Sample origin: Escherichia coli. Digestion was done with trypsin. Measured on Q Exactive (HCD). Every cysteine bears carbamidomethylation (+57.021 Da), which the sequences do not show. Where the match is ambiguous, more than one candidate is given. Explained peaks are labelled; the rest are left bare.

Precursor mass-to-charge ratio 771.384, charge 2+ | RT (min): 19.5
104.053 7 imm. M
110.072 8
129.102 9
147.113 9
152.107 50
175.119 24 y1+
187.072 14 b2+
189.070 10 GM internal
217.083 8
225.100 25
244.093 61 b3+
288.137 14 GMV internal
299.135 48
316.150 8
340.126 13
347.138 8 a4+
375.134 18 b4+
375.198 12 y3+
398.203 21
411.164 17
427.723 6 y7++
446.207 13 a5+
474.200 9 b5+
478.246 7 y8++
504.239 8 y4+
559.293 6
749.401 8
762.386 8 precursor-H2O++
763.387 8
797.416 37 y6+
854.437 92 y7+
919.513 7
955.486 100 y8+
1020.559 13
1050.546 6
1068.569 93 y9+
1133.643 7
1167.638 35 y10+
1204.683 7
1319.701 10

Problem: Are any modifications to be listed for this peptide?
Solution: Yes, it has crotonylation on K10.

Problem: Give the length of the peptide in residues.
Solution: 14 amino acid residues.

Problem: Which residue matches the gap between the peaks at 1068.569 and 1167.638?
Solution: The distance between the peaks is 99.069, which fits the residue mass of valine (V), 99.068.

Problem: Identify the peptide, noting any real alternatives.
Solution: GEGMVLTGPK[Crotonyl]EAER - 0.99

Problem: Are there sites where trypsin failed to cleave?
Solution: None.

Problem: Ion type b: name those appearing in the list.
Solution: b2, b3, b4 and b5.

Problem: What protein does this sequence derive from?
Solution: DNA-directed RNA polymerase subunit beta' (rpoC, P0A8T8), residues 522 to 535.